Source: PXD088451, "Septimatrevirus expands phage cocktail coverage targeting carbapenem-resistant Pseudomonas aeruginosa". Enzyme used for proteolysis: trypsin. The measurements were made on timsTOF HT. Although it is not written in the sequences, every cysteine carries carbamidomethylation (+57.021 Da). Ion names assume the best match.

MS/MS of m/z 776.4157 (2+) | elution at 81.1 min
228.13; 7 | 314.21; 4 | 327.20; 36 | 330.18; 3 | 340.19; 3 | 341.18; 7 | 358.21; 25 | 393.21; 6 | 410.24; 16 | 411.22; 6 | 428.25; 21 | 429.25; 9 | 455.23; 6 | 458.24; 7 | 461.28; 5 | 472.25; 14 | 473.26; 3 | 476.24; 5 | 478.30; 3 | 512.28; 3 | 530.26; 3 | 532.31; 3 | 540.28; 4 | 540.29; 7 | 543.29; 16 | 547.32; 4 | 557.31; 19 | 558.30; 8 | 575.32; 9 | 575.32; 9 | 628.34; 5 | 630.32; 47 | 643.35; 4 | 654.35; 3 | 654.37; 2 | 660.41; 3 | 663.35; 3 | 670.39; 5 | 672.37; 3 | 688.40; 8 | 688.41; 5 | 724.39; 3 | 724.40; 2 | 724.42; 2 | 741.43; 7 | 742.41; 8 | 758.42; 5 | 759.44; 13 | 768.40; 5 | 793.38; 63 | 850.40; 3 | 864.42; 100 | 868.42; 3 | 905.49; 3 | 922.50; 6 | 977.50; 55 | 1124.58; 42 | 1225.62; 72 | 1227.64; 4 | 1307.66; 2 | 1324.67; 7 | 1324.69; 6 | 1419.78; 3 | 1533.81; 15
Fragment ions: 358.21 y3, 472.25 y4, 543.29 y5, 630.32 y6, 793.38 y7, 864.42 y8, 977.50 y9, 1124.58 y10, 1225.62 y11, 1324.69 y12, 228.13 b2, 327.20 b3, 428.25 b4, 575.32 b5, 688.40 b6, 759.44 b7, 922.50 b8, 341.18 y3-17, 455.23 y4-17, 1307.66 y12-17, 1419.78 y13-18, 410.24 b4-18, 411.22 b4-17, 557.31 b5-18, 558.30 b5-17, 670.39 b6-18, 741.43 b7-18, 742.41 b7-17, 547.32 a5, 660.41 a6, 314.21 int(LVT)
Proposed peptide: NLVTFLAYSANPNK 0.99
Explained intensity: 81% | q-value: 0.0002 | Observed mass: 1550.817 Da | Order not shown by the fragments: N1-L2, P12-K14